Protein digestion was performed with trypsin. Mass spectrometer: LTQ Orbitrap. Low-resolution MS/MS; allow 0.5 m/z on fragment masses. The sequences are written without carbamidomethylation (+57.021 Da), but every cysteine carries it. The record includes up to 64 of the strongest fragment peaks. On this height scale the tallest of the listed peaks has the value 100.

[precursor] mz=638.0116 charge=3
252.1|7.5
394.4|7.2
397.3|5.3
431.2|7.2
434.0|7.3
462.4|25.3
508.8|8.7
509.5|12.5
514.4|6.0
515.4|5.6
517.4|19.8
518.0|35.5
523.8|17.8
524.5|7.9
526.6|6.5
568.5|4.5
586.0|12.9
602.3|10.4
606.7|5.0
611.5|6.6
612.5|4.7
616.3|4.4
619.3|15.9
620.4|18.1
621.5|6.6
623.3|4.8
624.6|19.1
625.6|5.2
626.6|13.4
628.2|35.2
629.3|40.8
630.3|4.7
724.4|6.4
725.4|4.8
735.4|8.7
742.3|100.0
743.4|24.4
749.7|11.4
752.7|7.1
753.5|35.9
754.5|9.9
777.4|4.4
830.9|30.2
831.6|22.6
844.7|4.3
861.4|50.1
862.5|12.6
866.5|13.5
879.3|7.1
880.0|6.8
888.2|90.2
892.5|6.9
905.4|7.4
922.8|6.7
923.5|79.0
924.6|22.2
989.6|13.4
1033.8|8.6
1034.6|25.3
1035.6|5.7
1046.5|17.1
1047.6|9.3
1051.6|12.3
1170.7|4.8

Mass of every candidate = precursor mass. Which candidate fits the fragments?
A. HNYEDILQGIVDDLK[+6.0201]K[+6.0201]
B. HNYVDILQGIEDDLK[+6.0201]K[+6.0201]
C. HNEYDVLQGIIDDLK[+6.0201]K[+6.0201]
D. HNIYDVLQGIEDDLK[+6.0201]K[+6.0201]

B, peptide HNYVDILQGIEDDLK[+6.0201]K[+6.0201].

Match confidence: 99%
Fragment matches:
mz,ion
1170.7,y10
586.0,y10++
749.7,y13++
830.9,y14++
888.2,y15++
252.1,b2
514.4,b4
629.3,b5
742.3,b6
397.3,b3-H2O
724.4,b6-H2O
743.4,b6 13C